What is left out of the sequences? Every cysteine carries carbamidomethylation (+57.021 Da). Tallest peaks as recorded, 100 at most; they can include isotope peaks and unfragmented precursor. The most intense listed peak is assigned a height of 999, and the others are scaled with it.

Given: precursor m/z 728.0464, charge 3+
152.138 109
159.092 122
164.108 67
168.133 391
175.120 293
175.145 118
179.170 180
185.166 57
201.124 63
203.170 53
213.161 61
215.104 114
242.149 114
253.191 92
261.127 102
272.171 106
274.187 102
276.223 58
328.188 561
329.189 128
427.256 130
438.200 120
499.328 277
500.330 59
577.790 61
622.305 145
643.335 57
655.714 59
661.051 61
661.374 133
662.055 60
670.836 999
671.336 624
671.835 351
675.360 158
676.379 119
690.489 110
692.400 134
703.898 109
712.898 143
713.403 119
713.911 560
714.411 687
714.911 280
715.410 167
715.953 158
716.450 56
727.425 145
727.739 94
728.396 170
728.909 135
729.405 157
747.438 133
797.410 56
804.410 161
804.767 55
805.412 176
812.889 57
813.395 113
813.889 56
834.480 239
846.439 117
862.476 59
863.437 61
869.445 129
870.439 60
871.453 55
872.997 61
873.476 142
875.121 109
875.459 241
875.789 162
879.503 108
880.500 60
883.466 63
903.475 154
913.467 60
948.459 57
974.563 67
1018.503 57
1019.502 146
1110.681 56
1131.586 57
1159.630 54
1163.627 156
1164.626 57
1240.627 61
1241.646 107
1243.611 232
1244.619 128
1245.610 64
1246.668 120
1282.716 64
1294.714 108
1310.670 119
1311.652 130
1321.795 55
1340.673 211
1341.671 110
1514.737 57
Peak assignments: y1 = 175.120; y5 = 675.360; y6 = 804.410; y7 = 903.475; y8 = 1018.503; y10 = 1243.611; y10²⁺ = 622.305; y11 = 1340.673; y11²⁺ = 670.836; y13 = 1514.737; b2 = 215.104; b3 = 328.188; b4 = 427.256; y14-H2O²⁺ = 812.889; y14-NH3²⁺ = 813.395; y15-H2O²⁺ = 869.445; internal PPQD = 438.200; b3 iso1 = 329.189; y11²⁺ iso1 = 671.336; y11²⁺ iso2 = 671.835; y10 iso1 = 1244.619; y11 iso1 = 1341.671
Leading candidate: VDLVIQSSPPQDVESYIHR
Confidence: almost certain, 99%
Chemical formula: C96H152N26O32
Monoisotopic mass: 2181.1066 Da
Mass error: +4.9 ppm
Bonds covered: 11 of 18
Observed mass: 2181.117 Da
Order taken from the database: V1-D2, I5-Q6, P10-Q11, S15-H18

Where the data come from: Material from Homo sapiens was analysed. Frag. method: HCD.